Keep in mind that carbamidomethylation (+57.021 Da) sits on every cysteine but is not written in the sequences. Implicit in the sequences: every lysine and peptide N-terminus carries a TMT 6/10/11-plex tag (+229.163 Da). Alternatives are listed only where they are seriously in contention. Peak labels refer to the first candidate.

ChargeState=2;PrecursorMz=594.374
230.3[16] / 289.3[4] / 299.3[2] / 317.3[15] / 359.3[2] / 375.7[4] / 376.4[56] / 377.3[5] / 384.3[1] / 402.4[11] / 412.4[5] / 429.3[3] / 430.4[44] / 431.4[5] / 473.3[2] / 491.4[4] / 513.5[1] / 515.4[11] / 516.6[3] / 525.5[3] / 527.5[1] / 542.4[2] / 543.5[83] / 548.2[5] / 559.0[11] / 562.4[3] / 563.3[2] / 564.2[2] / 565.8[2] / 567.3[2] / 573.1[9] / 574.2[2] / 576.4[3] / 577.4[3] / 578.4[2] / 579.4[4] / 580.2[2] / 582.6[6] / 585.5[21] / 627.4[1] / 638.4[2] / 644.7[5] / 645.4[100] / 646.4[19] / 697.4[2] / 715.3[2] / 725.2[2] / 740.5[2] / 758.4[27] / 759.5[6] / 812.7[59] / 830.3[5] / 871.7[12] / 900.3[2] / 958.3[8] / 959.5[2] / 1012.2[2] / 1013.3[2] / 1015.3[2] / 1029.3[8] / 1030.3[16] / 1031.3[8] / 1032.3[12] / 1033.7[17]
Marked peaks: 376.4 (y1 +K) | 491.4 (y2 +D) | 548.2 (y3 +G) | 645.4 (y4 +P) | 758.4 (y5 +L) | 871.7 (y6 +I) | 317.3 (b1 +S) | 430.4 (b2 +I) | 543.5 (b3 +L) | 812.7 (b6 +PGD) | 473.3 (y2-H2O) | 740.5 (y5-H2O) | 412.4 (b2-H2O) | 525.5 (b3-H2O) | 289.3 (a1) | 402.4 (a2) | 515.4 (a3) | 585.5 (p-H2O++) | 377.3 (y1 isotope) | 431.4 (b2 isotope) | 646.4 (y4 isotope) | 759.5 (y5 isotope)
Call: SILPGDK 99%
Formula: C48[13C]8H96N10[15N]2O15
Calculated monoisotopic mass: 1186.7327 Da
Backbone bonds with an ion: 6 of 6
From protein: Serine/threonine-protein kinase PAK 1 (PAK1, Q13153)
Protein positions: 57-63
Organism: Homo sapiens
Order not fixed by the main ion series: none

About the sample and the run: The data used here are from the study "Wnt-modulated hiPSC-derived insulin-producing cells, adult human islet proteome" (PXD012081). The origin of the sample is Homo sapiens. Recorded for this sample: run type: fraction series; material: hiPSC-derived pancreatic endocrine cells and adult pancreatic islets (mixed in TMT pool); extract: basic pH reversed-phase peptide fraction. The protein sample was treated with trypsin for digestion. MS2 spectra: CID, acquired on Orbitrap Fusion. Expect fragment mass errors of up to 0.5 m/z.